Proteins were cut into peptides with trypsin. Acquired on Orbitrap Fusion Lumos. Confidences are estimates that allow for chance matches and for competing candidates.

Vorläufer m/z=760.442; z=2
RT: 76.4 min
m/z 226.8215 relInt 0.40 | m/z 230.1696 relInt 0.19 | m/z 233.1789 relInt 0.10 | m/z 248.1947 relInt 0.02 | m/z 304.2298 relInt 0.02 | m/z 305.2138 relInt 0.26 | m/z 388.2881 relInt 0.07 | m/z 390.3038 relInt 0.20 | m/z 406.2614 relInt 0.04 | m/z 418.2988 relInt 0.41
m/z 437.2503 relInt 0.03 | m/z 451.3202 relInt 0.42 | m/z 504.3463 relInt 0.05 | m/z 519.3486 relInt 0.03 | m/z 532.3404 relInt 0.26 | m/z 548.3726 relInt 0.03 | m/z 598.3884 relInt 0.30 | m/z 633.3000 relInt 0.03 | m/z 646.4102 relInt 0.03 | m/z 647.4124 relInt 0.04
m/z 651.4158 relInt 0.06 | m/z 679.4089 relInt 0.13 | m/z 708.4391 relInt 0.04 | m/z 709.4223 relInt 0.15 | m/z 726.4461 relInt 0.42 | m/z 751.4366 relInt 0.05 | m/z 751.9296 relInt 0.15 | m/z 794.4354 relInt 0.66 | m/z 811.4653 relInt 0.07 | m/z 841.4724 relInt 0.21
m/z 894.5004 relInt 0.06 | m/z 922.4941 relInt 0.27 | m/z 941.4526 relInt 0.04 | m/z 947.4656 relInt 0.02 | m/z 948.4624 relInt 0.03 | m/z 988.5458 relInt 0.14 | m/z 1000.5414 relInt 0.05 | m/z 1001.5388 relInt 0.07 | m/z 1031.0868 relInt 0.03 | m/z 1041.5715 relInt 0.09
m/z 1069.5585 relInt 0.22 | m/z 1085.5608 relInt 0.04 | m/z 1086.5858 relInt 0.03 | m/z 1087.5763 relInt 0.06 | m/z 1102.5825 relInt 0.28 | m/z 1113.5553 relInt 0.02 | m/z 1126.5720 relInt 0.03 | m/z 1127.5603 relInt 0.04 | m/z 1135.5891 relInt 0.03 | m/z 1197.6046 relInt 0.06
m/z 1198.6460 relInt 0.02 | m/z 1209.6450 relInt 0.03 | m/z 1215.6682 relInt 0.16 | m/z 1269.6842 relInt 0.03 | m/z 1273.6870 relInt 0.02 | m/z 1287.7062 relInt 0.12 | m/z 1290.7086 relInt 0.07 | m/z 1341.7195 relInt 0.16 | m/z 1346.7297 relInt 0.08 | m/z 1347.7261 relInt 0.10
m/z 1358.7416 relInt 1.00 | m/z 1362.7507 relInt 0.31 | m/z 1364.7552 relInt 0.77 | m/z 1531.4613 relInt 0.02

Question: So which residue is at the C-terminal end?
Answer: The residue is lysine (K).

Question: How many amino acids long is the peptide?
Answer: 7 residues long.

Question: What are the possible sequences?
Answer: [TMTpro]-LNFDQFK[TMTpro]
Confidence: 99%

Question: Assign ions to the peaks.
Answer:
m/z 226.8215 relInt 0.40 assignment none | m/z 230.1696 relInt 0.19 assignment none | m/z 233.1789 relInt 0.10 assignment none | m/z 248.1947 relInt 0.02 assignment none | m/z 304.2298 relInt 0.02 assignment none | m/z 305.2138 relInt 0.26 assignment tag ion | m/z 388.2881 relInt 0.07 assignment none | m/z 390.3038 relInt 0.20 assignment a_1 | m/z 406.2614 relInt 0.04 assignment none | m/z 418.2988 relInt 0.41 assignment b_1
m/z 437.2503 relInt 0.03 assignment none | m/z 451.3202 relInt 0.42 assignment y_1 | m/z 504.3463 relInt 0.05 assignment a_2 | m/z 519.3486 relInt 0.03 assignment none | m/z 532.3404 relInt 0.26 assignment b_2 | m/z 548.3726 relInt 0.03 assignment none | m/z 598.3884 relInt 0.30 assignment y_2 | m/z 633.3000 relInt 0.03 assignment none | m/z 646.4102 relInt 0.03 assignment none | m/z 647.4124 relInt 0.04 assignment none
m/z 651.4158 relInt 0.06 assignment a_3 | m/z 679.4089 relInt 0.13 assignment b_3 | m/z 708.4391 relInt 0.04 assignment y_3-H2O | m/z 709.4223 relInt 0.15 assignment y_3-NH3 | m/z 726.4461 relInt 0.42 assignment y_3 | m/z 751.4366 relInt 0.05 assignment prec-H2O++ | m/z 751.9296 relInt 0.15 assignment prec-NH3++ | m/z 794.4354 relInt 0.66 assignment b_4 | m/z 811.4653 relInt 0.07 assignment none | m/z 841.4724 relInt 0.21 assignment y_4
m/z 894.5004 relInt 0.06 assignment a_5 | m/z 922.4941 relInt 0.27 assignment b_5 | m/z 941.4526 relInt 0.04 assignment none | m/z 947.4656 relInt 0.02 assignment none | m/z 948.4624 relInt 0.03 assignment none | m/z 988.5458 relInt 0.14 assignment y_5 | m/z 1000.5414 relInt 0.05 assignment none | m/z 1001.5388 relInt 0.07 assignment none | m/z 1031.0868 relInt 0.03 assignment none | m/z 1041.5715 relInt 0.09 assignment a_6
m/z 1069.5585 relInt 0.22 assignment b_6 | m/z 1085.5608 relInt 0.04 assignment y_6-NH3 | m/z 1086.5858 relInt 0.03 assignment none | m/z 1087.5763 relInt 0.06 assignment none | m/z 1102.5825 relInt 0.28 assignment y_6 | m/z 1113.5553 relInt 0.02 assignment none | m/z 1126.5720 relInt 0.03 assignment none | m/z 1127.5603 relInt 0.04 assignment none | m/z 1135.5891 relInt 0.03 assignment none | m/z 1197.6046 relInt 0.06 assignment none
m/z 1198.6460 relInt 0.02 assignment none | m/z 1209.6450 relInt 0.03 assignment none | m/z 1215.6682 relInt 0.16 assignment none | m/z 1269.6842 relInt 0.03 assignment none | m/z 1273.6870 relInt 0.02 assignment none | m/z 1287.7062 relInt 0.12 assignment none | m/z 1290.7086 relInt 0.07 assignment none | m/z 1341.7195 relInt 0.16 assignment none | m/z 1346.7297 relInt 0.08 assignment none | m/z 1347.7261 relInt 0.10 assignment none
m/z 1358.7416 relInt 1.00 assignment none | m/z 1362.7507 relInt 0.31 assignment none | m/z 1364.7552 relInt 0.77 assignment none | m/z 1531.4613 relInt 0.02 assignment none

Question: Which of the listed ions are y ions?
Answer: y1, y2, y3, y4, y5 and y6.

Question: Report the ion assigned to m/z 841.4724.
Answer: The peak at m/z 841.4724 belongs to y_4, i.e. the last 4 residues (DQFK), charge 1+.

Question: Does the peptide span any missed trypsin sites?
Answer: Missed cleavages: none.